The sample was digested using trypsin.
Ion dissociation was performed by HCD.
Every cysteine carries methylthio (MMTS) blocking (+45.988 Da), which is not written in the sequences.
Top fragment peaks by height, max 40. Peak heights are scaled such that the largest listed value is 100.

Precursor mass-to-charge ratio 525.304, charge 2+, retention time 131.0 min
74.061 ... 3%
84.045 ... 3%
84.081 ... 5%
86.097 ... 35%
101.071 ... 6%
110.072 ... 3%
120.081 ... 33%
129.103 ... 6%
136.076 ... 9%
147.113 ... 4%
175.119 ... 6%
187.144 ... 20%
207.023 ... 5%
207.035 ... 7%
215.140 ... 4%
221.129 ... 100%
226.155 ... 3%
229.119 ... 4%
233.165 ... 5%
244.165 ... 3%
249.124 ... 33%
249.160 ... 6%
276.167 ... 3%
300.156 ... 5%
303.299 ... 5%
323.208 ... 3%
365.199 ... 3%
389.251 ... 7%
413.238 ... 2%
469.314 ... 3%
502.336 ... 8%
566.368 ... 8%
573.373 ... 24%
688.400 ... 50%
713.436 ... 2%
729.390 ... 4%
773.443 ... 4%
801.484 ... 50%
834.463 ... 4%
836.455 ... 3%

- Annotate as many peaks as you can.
  a1	74.061
imm L/I	86.097
imm F	120.081
y1	175.119
internal IT-CO	187.144
internal IT	215.140
a2	221.129
internal ID	229.119
b2	249.124
y2	276.167
internal IDA	300.156
y3	389.251
internal IDAI	413.238
y4	502.336
y5	573.373
y6	688.400
y7	801.484

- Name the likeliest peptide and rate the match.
  TFIDAIITR - almost certain